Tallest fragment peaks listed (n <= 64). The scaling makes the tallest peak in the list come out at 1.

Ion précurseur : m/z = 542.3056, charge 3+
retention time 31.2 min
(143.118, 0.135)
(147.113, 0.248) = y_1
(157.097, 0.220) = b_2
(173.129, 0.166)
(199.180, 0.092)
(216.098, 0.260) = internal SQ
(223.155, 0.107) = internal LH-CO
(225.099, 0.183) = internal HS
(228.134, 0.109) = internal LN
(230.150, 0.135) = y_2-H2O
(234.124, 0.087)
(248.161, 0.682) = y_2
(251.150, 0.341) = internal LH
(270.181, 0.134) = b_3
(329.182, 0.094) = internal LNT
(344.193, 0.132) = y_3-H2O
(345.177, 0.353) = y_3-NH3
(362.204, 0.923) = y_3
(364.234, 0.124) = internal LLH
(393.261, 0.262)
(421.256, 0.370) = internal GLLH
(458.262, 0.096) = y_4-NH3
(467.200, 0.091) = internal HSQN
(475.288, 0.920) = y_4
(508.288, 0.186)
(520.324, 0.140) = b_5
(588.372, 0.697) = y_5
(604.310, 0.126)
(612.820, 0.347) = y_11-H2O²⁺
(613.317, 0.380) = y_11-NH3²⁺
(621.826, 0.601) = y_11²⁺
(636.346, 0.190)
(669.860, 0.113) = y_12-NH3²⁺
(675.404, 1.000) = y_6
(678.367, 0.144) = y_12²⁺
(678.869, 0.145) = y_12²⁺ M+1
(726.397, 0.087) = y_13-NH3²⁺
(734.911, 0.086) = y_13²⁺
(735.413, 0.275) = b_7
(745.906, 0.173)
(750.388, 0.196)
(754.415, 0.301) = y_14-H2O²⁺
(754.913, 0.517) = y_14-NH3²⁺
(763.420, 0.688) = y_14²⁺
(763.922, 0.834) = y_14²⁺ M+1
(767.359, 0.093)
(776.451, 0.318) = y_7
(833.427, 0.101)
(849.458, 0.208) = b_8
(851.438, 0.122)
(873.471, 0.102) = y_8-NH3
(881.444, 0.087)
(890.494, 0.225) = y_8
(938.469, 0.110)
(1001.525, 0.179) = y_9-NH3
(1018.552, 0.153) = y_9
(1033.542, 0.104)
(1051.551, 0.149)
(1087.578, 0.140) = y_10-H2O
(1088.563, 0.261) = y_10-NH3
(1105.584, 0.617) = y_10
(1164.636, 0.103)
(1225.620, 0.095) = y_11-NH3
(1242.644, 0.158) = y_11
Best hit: VGLLHSQNTSLLNTK - toss-up or VGLLHSQNTSLINTK - toss-up
Mass alone cannot separate the I and L versions.
Neutral mass: 1623.895 Da

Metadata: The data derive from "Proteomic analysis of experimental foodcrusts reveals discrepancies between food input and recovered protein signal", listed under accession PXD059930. The sample was digested using trypsin. Measured on Orbitrap Fusion (HCD).